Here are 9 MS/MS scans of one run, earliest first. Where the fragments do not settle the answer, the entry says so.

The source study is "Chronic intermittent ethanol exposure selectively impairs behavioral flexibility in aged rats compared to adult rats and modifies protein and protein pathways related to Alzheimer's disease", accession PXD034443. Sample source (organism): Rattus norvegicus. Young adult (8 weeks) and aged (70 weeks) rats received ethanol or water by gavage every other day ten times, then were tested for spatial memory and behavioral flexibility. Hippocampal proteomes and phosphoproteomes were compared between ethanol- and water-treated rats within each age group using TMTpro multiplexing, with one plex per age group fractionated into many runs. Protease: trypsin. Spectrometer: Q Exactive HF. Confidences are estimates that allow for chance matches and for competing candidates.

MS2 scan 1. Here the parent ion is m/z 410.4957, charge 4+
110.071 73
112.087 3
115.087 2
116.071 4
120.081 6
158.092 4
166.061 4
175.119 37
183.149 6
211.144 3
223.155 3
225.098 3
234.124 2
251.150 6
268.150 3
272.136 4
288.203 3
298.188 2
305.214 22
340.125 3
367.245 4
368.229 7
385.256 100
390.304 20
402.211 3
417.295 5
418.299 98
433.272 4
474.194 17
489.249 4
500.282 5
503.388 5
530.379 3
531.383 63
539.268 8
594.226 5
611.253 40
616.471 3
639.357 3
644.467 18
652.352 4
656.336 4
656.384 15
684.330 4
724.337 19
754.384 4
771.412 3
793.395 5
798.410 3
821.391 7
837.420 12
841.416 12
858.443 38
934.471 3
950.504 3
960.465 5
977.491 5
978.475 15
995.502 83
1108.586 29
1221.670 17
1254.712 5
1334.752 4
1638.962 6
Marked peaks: y1 at 175.12 | y2 at 288.20 | y3 at 385.26 | y4 at 500.28 | y5 at 656.38 | y6 at 771.41 | y7 at 858.44 | y8 at 995.50 | y9 at 1108.59 | y10 at 1221.67 | b1 at 418.30 | b2 at 531.38 | b3 at 644.47 | b8 at 1254.71 | y1-NH3 at 158.09 | y3-H2O at 367.25 | y3-NH3 at 368.23 | y5-NH3 at 639.36 | y6-NH3 at 754.38 | y7-NH3 at 841.42 | y8-H2O at 977.49 | y8-NH3 at 978.48 | y8-H2O²⁺ at 489.25 | a1 at 390.30 | a2 at 503.39 | a3 at 616.47 | parent at 1638.96 | internal PI-CO at 183.15 | internal PI at 211.14 | internal LH-CO at 223.16 | internal HS at 225.10 | internal LH at 251.15 | internal DR at 272.14 | internal HSD at 340.13 | internal SDRD at 474.19 | H immonium at 110.07 | R-NH3 immonium at 112.09 | intact tag at 305.21
Rank 1: (tmtpro)-LLLHSDRDPIR, probability 99%
Modified residues: a TMTpro tag on the N-terminus; Calculated monoisotopic mass: 1637.9538 Da; Precursor error: -0.1 ppm; Stretches of unproven order: none

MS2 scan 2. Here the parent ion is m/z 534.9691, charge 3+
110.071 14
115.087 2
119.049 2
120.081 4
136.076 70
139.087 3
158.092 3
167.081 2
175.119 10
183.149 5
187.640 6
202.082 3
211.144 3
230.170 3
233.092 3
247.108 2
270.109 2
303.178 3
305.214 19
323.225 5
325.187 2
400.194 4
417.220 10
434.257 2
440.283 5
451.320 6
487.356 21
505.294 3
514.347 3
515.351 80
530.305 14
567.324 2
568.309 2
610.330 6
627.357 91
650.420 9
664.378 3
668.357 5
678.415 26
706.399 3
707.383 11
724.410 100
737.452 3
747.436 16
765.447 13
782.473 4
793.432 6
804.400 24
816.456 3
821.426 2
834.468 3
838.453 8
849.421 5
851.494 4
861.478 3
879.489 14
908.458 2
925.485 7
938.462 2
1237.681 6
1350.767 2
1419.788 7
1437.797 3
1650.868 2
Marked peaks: y1 at 175.12 | y3 at 303.18 | y4 at 417.22 | y5 at 530.31 | y6 at 627.36 | y7 at 724.41 | y8 at 838.45 | y9 at 925.49 | b2 at 515.35 | b3 at 678.42 | b4 at 765.45 | b5 at 879.49 | y1-NH3 at 158.09 | y4-NH3 at 400.19 | y6-NH3 at 610.33 | y7-NH3 at 707.38 | y8-NH3 at 821.43 | y9-NH3 at 908.46 | b4-H2O at 747.44 | b5-H2O at 861.48 | a2 at 487.36 | a3 at 650.42 | a4 at 737.45 | a5 at 851.49 | internal PL-CO at 183.15 | internal SN at 202.08 | internal PL at 211.14 | internal PLN at 325.19 | Y immonium at 136.08 | intact tag at 305.21
Rank 1: (tmtpro)-PLYSNPPLNGAR, probability 99%
Modified residues: a TMTpro tag on the N-terminus; Calculated monoisotopic mass: 1601.8850 Da; Precursor error: +0.3 ppm; Stretches of unproven order: P1-L2, G10-A11

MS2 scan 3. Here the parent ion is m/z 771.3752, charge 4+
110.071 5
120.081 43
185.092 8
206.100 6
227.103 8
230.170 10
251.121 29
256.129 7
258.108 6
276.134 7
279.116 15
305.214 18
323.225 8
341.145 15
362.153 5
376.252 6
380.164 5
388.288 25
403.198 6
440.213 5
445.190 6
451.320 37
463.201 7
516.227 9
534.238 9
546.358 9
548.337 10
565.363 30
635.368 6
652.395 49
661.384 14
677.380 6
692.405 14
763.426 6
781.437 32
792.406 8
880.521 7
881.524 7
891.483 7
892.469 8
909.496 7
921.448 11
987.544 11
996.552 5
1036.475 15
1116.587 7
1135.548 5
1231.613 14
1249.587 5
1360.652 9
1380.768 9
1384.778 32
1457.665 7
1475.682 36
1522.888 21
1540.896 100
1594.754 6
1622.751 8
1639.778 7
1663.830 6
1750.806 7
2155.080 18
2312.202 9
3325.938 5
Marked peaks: y1 at 451.32 | y2 at 565.36 | y3 at 652.40 | y4 at 781.44 | y5 at 909.50 | b2 at 279.12 | b3 at 380.16 | y2-NH3 at 548.34 | y3-NH3 at 635.37 | y4-H2O at 763.43 | y5-H2O at 891.48 | y5-NH3 at 892.47 | b3-H2O at 362.15 | b4-H2O at 463.20 | b5-H2O at 534.24 | a2 at 251.12 | internal PEN at 341.15 | internal PENV at 440.21 | internal DK(tmtpro)E at 677.38 | internal DK(tmtpro)ED at 792.41 | internal PENVDK(tmtpro) at 987.54 | F immonium at 120.08 | intact tag at 305.21
Rank 1: MFTTAPENVDK(tmtpro)EDEDFQESNK(tmtpro), probability 90%
Modified residues: a TMTpro tag on K11 and a TMTpro tag on K21; Calculated monoisotopic mass: 3081.4734 Da; Precursor error: -0.6 ppm; Stretches of unproven order: M1-F2, T4-F16

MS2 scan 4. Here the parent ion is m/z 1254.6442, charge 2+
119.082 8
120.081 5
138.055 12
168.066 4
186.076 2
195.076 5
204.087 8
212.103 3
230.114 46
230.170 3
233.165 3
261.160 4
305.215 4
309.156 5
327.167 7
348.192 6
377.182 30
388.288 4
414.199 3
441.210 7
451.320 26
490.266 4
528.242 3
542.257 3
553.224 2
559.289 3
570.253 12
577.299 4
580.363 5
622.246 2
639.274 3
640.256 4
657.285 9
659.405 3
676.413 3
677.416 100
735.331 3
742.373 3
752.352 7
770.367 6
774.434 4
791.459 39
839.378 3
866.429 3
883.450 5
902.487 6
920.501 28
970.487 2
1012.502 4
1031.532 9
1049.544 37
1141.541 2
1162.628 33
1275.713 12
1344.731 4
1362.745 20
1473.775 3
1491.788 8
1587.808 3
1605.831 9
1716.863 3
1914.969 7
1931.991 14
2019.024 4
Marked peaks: y1 at 451.32 | y2 at 580.36 | y3 at 677.42 | y4 at 791.46 | y5 at 920.50 | y6 at 1049.54 | y7 at 1162.63 | y8 at 1275.71 | y9 at 1362.75 | y10 at 1491.79 | y11 at 1605.83 | y14 at 1931.99 | y15 at 2019.02 | b2 at 230.11 | b3 at 377.18 | b4 at 490.27 | b5 at 577.30 | y3-H2O at 659.41 | y4-NH3 at 774.43 | y5-H2O at 902.49 | y6-H2O at 1031.53 | y9-H2O at 1344.73 | y10-H2O at 1473.78 | y11-H2O at 1587.81 | y12-NH3 at 1716.86 | y14-NH3 at 1914.97 | b2-H2O at 212.10 | b5-H2O at 559.29 | internal FL-CO at 233.17 | internal FL at 261.16 | internal PTQ-H2O at 309.16 | internal PTQ at 327.17 | internal FLS at 348.19 | internal SPTQ at 414.20 | internal PTQN at 441.21 | internal PTQNE at 570.25 | internal PTQNES at 657.29 | F immonium at 120.08 | intact tag at 305.22
Rank 1: TQFLSPTQNESLLEENPEK(tmtpro), probability 99%
Modified residues: a TMTpro tag on K19; Calculated monoisotopic mass: 2507.2716 Da; Precursor error: +0.9 ppm; Stretches of unproven order: T1-Q2, P6-Q8

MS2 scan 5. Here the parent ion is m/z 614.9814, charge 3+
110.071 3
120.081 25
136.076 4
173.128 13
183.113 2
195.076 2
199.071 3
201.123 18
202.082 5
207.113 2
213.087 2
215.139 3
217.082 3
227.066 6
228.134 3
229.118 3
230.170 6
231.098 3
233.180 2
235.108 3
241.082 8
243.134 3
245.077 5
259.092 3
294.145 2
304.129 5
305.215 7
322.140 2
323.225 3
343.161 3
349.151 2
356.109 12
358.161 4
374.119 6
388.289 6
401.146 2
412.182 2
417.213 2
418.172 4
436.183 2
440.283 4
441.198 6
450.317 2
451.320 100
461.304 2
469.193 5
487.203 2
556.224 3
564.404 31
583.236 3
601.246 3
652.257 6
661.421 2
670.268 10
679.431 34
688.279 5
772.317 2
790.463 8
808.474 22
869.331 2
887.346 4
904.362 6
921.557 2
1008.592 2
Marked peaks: y1 at 451.32 | y2 at 564.40 | y3 at 679.43 | y4 at 808.47 | y5 at 921.56 | y6 at 1008.59 | b2 at 259.09 | b3 at 374.12 | b4 at 487.20 | b5 at 601.25 | b6 at 688.28 | y3-H2O at 661.42 | y4-H2O at 790.46 | b2-H2O at 241.08 | b3-H2O at 356.11 | b4-H2O at 469.19 | b5-H2O at 583.24 | b6-H2O at 670.27 | b8-H2O at 904.36 | a2 at 231.10 | internal SI-CO at 173.13 | internal SI-H2O at 183.11 | internal SI at 201.12 | internal NS at 202.08 | internal SF-CO at 207.11 | internal IE-CO at 215.14 | internal ED-CO at 217.08 | internal ED-H2O at 227.07 | internal LN at 228.13 | internal DL at 229.12 | internal SF at 235.11 | internal IE at 243.13 | internal ED at 245.08 | internal SFS-H2O at 304.13 | internal SFS at 322.14 | internal DLN at 343.16 | internal NSF at 349.15 | internal EDL at 358.16 | internal NSFS at 436.18 | F immonium at 120.08 | intact tag at 305.22
Rank 1: EEDLNSFSIEDLK(tmtpro), probability 99%
Modified residues: a TMTpro tag on K13; Calculated monoisotopic mass: 1841.9219 Da; Precursor error: +0.2 ppm; Stretches of unproven order: none

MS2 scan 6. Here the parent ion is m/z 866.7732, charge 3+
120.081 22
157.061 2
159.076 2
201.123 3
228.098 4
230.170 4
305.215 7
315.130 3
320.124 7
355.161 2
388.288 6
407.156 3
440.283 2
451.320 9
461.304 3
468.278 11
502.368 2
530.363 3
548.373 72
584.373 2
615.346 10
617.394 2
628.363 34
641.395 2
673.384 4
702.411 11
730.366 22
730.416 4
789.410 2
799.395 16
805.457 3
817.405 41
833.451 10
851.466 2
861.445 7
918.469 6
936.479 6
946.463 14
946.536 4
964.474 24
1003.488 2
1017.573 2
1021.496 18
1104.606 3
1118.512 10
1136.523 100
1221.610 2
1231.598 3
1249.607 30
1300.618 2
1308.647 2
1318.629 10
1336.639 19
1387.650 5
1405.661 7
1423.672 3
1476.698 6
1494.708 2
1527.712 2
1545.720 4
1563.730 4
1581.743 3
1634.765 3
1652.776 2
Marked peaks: y1 at 451.32 | y2 at 548.37 | y4 at 702.41 | y5 at 833.45 | y6 at 946.54 | y7 at 1017.57 | y8 at 1104.61 | y13²⁺ at 789.41 | b1 at 468.28 | b2 at 615.35 | b4 at 817.41 | b5 at 964.47 | b6 at 1021.50 | b7 at 1136.52 | b8 at 1249.61 | b9 at 1336.64 | b10 at 1423.67 | b11 at 1494.71 | b12 at 1581.74 | b13 at 1652.78 | y2-H2O at 530.36 | y3-NH3 at 628.36 | b4-H2O at 799.40 | b5-H2O at 946.46 | b6-H2O at 1003.49 | b7-H2O at 1118.51 | b8-H2O at 1231.60 | b9-H2O at 1318.63 | b10-H2O at 1405.66 | b11-H2O at 1476.70 | b12-H2O at 1563.73 | b13-H2O at 1634.77 | a1 at 440.28 | a5 at 936.48 | a8 at 1221.61 | a9 at 1308.65 | internal SA at 159.08 | internal LS at 201.12 | internal FGD at 320.12 | internal DSFG at 407.16 | F immonium at 120.08 | intact tag at 305.22
Rank 1: (tmtpro)-YFDSFGDLSSASAIMGN(-nh3)PK(tmtpro), probability 75%

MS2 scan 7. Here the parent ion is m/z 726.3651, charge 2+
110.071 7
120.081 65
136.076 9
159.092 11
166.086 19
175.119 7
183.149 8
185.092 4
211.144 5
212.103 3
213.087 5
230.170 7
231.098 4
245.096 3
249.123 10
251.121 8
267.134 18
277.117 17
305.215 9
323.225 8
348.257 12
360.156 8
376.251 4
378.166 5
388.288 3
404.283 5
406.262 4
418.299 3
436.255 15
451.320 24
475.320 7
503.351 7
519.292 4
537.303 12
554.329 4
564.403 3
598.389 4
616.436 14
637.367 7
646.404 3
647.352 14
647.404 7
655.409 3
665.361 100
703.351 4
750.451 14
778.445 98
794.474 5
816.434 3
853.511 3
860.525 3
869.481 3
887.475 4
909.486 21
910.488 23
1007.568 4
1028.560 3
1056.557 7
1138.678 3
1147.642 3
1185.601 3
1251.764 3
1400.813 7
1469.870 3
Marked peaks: y1 at 166.09 | y2 at 267.13 | b1 at 436.26 | b2 at 537.30 | b3 at 665.36 | b4 at 778.45 | b5 at 909.49 | b6 at 1056.56 | b7 at 1185.60 | y2-H2O at 249.12 | y3-H2O at 378.17 | b2-H2O at 519.29 | b3-H2O at 647.35 | a3 at 637.37 | a4 at 750.45 | a6 at 1028.56 | internal ET-H2O at 213.09 | internal ET at 231.10 | internal FE at 277.12 | F immonium at 120.08 | intact tag at 305.22 | b5 isotope at 910.49
Rank 1: (tmtpro)-MTQIMFETF, probability 99%
Modified residues: a TMTpro tag on the N-terminus; Calculated monoisotopic mass: 1450.7161 Da; Precursor error: -0.3 ppm; Stretches of unproven order: none

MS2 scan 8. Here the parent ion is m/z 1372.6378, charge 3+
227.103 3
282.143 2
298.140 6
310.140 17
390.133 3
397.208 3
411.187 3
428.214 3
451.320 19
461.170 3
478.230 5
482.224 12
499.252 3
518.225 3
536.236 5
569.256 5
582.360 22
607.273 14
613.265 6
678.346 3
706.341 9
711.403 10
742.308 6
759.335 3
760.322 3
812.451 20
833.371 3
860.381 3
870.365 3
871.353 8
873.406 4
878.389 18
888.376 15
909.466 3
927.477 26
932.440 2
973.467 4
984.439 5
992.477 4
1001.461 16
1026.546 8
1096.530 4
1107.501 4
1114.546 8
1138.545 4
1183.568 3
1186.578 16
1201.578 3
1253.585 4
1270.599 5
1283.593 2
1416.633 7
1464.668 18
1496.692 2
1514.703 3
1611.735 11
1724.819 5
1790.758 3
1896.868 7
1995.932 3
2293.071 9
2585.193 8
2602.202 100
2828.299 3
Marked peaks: y1 at 451.32 | y2 at 582.36 | y3 at 711.40 | y4 at 812.45 | y5 at 927.48 | y6 at 1026.55 | y7 at 1186.58 | y9 at 1464.67 | y11 at 1724.82 | y13 at 1896.87 | y14 at 1995.93 | y17 at 2293.07 | y20 at 2602.20 | y22 at 2828.30 | b4 at 428.21 | b5 at 499.25 | b7 at 759.34 | b8 at 888.38 | b9 at 1001.46 | b10 at 1114.55 | b11 at 1201.58 | b14 at 1514.70 | y5-H2O at 909.47 | y8-H2O at 1283.59 | y20-NH3 at 2585.19 | b3-NH3 at 282.14 | b4-NH3 at 411.19 | b5-NH3 at 482.22 | b6-NH3 at 613.27 | b7-NH3 at 742.31 | b8-H2O at 870.37 | b8-NH3 at 871.35 | b9-NH3 at 984.44 | b10-H2O at 1096.53 | b11-H2O at 1183.57 | b12-H2O at 1270.60 | b14-H2O at 1496.69 | a8 at 860.38 | a9 at 973.47 | internal PE at 227.10 | internal PAE at 298.14 | internal PPD at 310.14 | internal MEE at 390.13 | internal PAEV at 397.21 | internal EAME at 461.17 | internal PPDPA at 478.23 | internal PEPPD at 536.24 | internal PAEVGD at 569.26 | internal PPDPAE at 607.27
Rank 1: QGLEAMEEILSSPEPPDPAEVGDLFYDC(cam)VDTEMK(tmtpro), probability 99%
Modified residues: carbamidomethylation on C28 and a TMTpro tag on K34; Calculated monoisotopic mass: 4114.8910 Da; Precursor error: +0.1 ppm; Stretches of unproven order: Q1-E4, M6-E7, P13-E14, P15-D17, P18-E20, G22-D23, L24-F25, Y26-D27

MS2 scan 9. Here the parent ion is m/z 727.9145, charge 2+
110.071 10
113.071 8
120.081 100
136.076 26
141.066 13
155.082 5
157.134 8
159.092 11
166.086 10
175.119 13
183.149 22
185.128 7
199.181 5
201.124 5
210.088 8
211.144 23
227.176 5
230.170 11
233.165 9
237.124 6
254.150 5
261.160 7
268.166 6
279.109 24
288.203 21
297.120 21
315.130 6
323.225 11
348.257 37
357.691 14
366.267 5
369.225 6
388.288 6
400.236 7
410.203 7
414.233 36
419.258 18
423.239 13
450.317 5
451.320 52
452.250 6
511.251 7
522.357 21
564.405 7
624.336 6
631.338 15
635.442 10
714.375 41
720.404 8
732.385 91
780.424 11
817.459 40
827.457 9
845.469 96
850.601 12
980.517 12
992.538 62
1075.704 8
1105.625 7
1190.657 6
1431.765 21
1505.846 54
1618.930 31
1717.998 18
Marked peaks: y1 at 166.09 | y2 at 237.12 | b1 at 419.26 | b3 at 631.34 | b4 at 732.39 | b5 at 845.47 | b6 at 992.54 | b7 at 1105.63 | b4-H2O at 714.38 | b5-H2O at 827.46 | F immonium at 120.08
Rank 1: (tmtpro)-NPDTIFILAF, probability 99%
Modified residues: a TMTpro tag on the N-terminus; Calculated monoisotopic mass: 1453.8142 Da; Precursor error: +0.2 ppm; Stretches of unproven order: P2-D3